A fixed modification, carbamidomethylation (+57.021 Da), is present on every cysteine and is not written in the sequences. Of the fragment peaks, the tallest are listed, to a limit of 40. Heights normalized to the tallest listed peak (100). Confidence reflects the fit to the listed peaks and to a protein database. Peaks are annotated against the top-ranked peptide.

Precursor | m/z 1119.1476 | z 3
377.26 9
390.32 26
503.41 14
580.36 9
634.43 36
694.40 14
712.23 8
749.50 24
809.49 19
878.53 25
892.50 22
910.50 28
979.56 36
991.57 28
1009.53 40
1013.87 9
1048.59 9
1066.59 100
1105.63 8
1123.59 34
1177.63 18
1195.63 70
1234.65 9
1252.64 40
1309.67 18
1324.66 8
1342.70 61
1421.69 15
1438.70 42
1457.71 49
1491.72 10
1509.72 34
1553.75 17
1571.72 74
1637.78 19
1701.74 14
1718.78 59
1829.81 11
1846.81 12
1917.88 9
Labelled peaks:
y4 390.32
y5 503.41
b5 580.36
y6 634.43
b6 694.40
y7 749.50
b7 809.49
y8 878.53
b8-H2O 892.50
b8 910.50
y9 979.56
b9-H2O 991.57
b9 1009.53
y10-H2O 1048.59
y10 1066.59
b10-H2O 1105.63
b10 1123.59
y11-H2O 1177.63
y11 1195.63
b11-H2O 1234.65
b11 1252.64
b12 1309.67
y12-H2O 1324.66
y12 1342.70
b13-NH3 1421.69
b13 1438.70
y13 1457.71
b14-H2O 1491.72
b14 1509.72
y14-H2O 1553.75
y14 1571.72
b15 1637.78
y15-NH3 1701.74
y15 1718.78
y16-NH3 1829.81
y16 1846.81
y17 1917.88
ID: VVDEHNDTVNEGEAQFNDFESTEDMLGSAR
Chance of being right: 99%
Close rivals: none
PTMs: none
Molecular formula: C138H207N39O57S
Intensity explained: 98%
Backbone bonds with an ion: 22 of 29
Order taken from the database: V1-H5, G27-R30

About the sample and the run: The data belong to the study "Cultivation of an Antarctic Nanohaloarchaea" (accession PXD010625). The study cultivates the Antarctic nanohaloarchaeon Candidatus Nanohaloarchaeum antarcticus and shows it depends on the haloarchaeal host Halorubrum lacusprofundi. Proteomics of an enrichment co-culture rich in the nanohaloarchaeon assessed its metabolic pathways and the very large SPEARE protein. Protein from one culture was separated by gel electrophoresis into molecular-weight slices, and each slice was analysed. Sample conditions: run type: fraction series; organism: Candidatus Nanohaloarchaeum antarcticus with Halorubrum lacusprofundi (enrichment co-culture); material: cells (whole cell protein extract); extract: SDS-PAGE gel slice, in-gel trypsin digest; fraction: gel slice 52-95 kDa. Proteins were subjected to digestion with trypsin. What were the spectra measured on? Orbitrap Fusion Lumos. MS2 resolution: low (0.5 m/z tolerance).